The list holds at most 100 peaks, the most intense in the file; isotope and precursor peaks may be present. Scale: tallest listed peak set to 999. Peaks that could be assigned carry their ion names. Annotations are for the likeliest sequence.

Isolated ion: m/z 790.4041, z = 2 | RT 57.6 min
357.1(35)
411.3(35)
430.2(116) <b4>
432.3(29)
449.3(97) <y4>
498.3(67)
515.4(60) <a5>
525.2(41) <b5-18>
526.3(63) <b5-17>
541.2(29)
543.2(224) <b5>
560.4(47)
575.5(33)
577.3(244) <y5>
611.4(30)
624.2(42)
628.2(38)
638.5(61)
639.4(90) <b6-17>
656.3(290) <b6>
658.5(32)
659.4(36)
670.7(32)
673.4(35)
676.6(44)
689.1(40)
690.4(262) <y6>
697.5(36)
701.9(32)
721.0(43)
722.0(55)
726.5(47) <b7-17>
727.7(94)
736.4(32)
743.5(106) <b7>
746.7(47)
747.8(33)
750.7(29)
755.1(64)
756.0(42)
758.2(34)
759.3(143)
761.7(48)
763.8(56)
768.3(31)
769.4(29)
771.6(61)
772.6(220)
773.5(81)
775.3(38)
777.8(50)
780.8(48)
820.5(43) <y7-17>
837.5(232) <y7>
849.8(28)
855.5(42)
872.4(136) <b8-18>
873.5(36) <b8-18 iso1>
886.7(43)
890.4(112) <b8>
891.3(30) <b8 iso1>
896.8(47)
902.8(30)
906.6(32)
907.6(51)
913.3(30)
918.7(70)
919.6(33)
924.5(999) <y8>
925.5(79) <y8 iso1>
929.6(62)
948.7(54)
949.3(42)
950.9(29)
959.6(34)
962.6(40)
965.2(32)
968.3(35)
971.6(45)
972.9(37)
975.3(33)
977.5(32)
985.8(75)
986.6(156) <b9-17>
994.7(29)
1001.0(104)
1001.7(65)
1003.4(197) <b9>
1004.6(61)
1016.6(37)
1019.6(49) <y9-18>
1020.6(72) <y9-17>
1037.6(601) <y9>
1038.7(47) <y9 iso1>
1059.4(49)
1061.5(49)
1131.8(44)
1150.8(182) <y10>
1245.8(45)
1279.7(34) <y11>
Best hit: DANEIISFIQNSTK (confident, 99%)
Calculated mass: 1578.7890 Da; Matched intensity: 57%; Backbone bonds with an ion: 8 of 13; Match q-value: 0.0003; Source protein: 2,3,4,5-tetrahydropyridine-2,6-dicarboxylate N-acetyltransferase (dapH, O34981); Protein's organism: Bacillus subtilis; Measured neutral mass: 1578.794 Da; Peptide ends: one end was not made by the enzyme; Order not fixed by the main ion series: D1-N3, N11-K14

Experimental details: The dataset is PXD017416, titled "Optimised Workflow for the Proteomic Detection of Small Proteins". The material is from Bacillus subtilis subsp. subtilis str. 168. Sample details: strain: 168 trp+; material: cells (intracellular proteins); extract: Arg-C digest; method: LTQ Orbitrap Elite, CID. The data were collected using CID fragmentation. Fragment tolerance: 0.5 m/z.